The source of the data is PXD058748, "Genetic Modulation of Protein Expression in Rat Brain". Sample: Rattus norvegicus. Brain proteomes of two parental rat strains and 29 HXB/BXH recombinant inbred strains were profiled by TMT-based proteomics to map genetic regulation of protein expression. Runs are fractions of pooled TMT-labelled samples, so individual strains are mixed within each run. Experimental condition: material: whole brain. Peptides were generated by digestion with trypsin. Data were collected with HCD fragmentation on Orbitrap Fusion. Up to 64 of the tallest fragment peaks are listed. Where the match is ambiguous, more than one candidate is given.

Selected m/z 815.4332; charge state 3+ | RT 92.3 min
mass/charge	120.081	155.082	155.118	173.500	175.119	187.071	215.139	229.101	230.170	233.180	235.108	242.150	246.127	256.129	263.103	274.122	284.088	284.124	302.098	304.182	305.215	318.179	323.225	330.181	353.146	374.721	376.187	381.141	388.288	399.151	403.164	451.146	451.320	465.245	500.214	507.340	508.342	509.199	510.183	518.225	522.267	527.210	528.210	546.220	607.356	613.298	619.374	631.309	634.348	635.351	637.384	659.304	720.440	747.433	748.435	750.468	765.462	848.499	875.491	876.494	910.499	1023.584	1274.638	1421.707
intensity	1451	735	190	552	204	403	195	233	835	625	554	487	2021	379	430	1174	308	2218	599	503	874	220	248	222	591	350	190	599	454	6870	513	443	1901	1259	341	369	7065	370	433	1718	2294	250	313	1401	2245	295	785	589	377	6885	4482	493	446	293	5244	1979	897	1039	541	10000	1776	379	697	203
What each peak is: b5 at 876.494 | y2 at 508.342 | b3 at 635.351 | int(PGED) at 399.151 | b4 at 748.435 | y3 at 637.384 | b2 at 522.267 | a3 at 607.356 | int(PGE) at 284.124 | int(LC[Carbamidomethyl]-CO) at 246.127 | y4 at 750.468 | y1 at 451.320 | y5 at 910.499 | imm(F) at 120.081 | int(PGEDF) at 546.220 | b1 at 465.245 | int(LC[Carbamidomethyl]) at 274.122 | a5 at 848.499 | whole tag at 305.215 | y3-H2O at 619.374 | int(PG) at 155.082 | b9 at 1274.638 | int(GED) at 302.098 | int(DF-CO) at 235.108 | int(C[Carbamidomethyl]LE) at 403.164 | int(PGEDFL) at 659.304 | int(IQ) at 242.150 | a4 at 720.440 | int(DF) at 263.103 | int(GE) at 187.071 | y6 at 1023.584 | int(GED-H2O) at 284.088 | b10 at 1421.707 | int(DFL) at 376.187
Shortlist:
- [TMTpro]-C[Carbamidomethyl]GIIQPGEDFLC[Carbamidomethyl]LEGK[TMTpro] (0.99)
PTMs: a TMTpro tag on the N-terminus, carbamidomethylation on C1, carbamidomethylation on C12 and a TMTpro tag on K16; Calculated monoisotopic mass: 2443.2736 Da; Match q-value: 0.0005; From protein: Plasma membrane calcium-transporting ATPase 3 (Atp2b3, Q64568); Organism: Rattus norvegicus; Measured neutral mass: 2443.278 Da; Residues whose order the peaks leave open: P6-D9